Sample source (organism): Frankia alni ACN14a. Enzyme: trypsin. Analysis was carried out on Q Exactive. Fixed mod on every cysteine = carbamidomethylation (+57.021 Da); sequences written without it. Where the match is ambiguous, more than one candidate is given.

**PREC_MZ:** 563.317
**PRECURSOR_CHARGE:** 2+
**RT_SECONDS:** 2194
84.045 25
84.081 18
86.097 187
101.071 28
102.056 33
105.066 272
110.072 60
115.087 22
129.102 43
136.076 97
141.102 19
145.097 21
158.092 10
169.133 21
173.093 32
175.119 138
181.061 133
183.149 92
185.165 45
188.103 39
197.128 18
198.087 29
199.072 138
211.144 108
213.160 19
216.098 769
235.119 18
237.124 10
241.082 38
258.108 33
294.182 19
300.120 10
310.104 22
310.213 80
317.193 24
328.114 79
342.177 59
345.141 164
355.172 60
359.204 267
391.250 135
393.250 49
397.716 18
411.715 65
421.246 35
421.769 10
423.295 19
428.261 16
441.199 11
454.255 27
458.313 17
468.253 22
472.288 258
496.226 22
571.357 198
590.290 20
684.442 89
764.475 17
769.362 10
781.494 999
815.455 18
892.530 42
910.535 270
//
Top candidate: SQEPLVLPSR, very high, 99%
Mods: none; Protein match: DNA gyrase subunit A (gyrA, Q0RUP1); Position in protein: 158-167; Observed mass: 1124.619 Da
Assignments: 175.119 (y1) | 359.204 (y3) | 472.288 (y4) | 571.357 (y5) | 684.442 (y6) | 781.494 (y7) | 391.250 (y7++) | 910.535 (y8) | 216.098 (b2) | 345.141 (b3) | 158.092 (y1-NH3) | 342.177 (y3-NH3) | 892.530 (y8-H2O) | 198.087 (b2-H2O) | 199.072 (b2-NH3) | 328.114 (b3-NH3) | 188.103 (a2) | 183.149 (int. PL-CO) | 185.165 (int. LV-CO) | 211.144 (int. PL) | 213.160 (int. LV) | 258.108 (int. QE) | 310.213 (int. PLV) | 423.295 (int. PLVL) | 84.045 (imm. E-H2O) | 86.097 (imm. L/I) | 101.071 (imm. Q) | 102.056 (imm. E)